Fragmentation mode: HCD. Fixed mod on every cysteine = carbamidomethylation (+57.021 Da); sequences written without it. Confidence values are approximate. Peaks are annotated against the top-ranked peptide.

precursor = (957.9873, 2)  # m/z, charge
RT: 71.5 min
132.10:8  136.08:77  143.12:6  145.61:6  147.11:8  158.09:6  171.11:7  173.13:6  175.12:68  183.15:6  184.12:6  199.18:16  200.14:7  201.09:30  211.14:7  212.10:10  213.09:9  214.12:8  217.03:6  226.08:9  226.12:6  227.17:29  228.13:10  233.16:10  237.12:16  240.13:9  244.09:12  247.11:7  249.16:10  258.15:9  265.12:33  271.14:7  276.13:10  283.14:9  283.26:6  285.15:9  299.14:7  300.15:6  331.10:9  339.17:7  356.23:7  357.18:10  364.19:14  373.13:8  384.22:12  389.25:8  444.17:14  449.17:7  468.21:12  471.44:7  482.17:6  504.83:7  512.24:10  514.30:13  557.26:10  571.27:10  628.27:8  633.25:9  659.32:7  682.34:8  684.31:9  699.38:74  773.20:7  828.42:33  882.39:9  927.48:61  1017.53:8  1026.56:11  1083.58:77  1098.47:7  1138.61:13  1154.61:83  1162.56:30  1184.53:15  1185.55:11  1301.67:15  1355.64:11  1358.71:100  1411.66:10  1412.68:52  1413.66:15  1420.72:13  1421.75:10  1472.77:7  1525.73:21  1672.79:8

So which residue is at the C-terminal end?
R, arginine.

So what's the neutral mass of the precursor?
Applying (m/z − 1.00728) × 2 yields 1913.960 Da.

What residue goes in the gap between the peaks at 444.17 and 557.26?
Peak-to-peak difference 113.09; matches leucine or isoleucine (L/I), residue mass 113.08.

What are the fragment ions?
- 175.12: y1 +R
- 699.38: y6
- 828.42: y7 +E
- 927.48: y8 +V
- 1026.56: y9 +V
- 1083.58: y10 +G
- 1154.61: y11 +A
- 1301.67: y12 +F
- 1358.71: y13 +G
- 201.09: b2 +AE
- 444.17: b4 +EN
- 557.26: b5 +L
- 158.09: y1-NH3
- 143.12: int(LG-CO)
- 171.11: int(LG)
- 200.14: int(NL-CO)
- 226.08: int(EN-H2O)
- 228.13: int(NL)
- 244.09: int(EN)
- 276.13: int(GFA)
- 285.15: int(NLG)
- 339.17: int(ENL-H2O)
- 357.18: int(ENL)
- 373.13: int(EEN)

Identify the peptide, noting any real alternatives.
{"AEENLGFAGVVEPENLAR": "highly likely, 90%"}

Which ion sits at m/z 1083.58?
Peak at m/z 1083.58, assigned y10: the last 10 residues (GVVEPENLAR), charge 1+.

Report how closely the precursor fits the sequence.
The error is +6.1 ppm relative to the theoretical m/z of 957.9814.

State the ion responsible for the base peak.
m/z 1358.71 is y13: the last 13 residues (GFAGVVEPENLAR), charge 1+.

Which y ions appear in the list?
y1, y6, y7, y8, y9, y10, y11, y12 and y13.